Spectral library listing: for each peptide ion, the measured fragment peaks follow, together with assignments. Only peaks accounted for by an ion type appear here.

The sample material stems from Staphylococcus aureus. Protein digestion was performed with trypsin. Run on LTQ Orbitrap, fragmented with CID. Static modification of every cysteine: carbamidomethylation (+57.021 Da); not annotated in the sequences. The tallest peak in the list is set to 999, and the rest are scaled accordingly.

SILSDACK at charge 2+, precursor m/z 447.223
[173.13,243] "a2"
[201.12,214] "b2"
[314.21,75] "b3"
[347.17,67] "y6^2"
[378.18,14] "y3"
[401.24,20] "b4"
[438.22,61] "prec-H2O^2"
[493.21,41] "y4"
[580.24,249] "y5"
[675.32,11] "y6-H2O"
[693.32,999] "y6"
[747.33,10] "b7"
Reliability: 0.99

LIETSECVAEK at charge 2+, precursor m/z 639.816
[199.18,104] "a2"
[227.17,135] "b2"
[258.14,20] "y2-H2O"
[276.16,45] "y2"
[347.19,90] "y3"
[356.22,76] "b3"
[439.25,15] "b4-H2O"
[446.26,43] "y4"
[457.27,57] "b4"
[517.73,49] "y9-H2O^2"
[526.29,57] "b5-H2O"
[526.73,120] "y9^2"
[544.30,48] "b5"
[583.27,33] "y10^2"
[606.29,133] "y5"
[630.81,587] "prec-H2O^2"
[655.33,25] "b6-H2O"
[673.34,39] "b6"
[735.33,167] "y6"
[822.37,226] "y7"
[833.37,19] "b7"
[914.43,27] "b8-H2O"
[923.41,474] "y8"
[932.44,70] "b8"
[985.46,22] "b9-H2O"
[1003.47,76] "b9"
[1034.45,70] "y9-H2O"
[1052.46,999] "y9"
[1114.51,20] "b10-H2O"
[1132.52,98] "b10"
Reliability: 0.99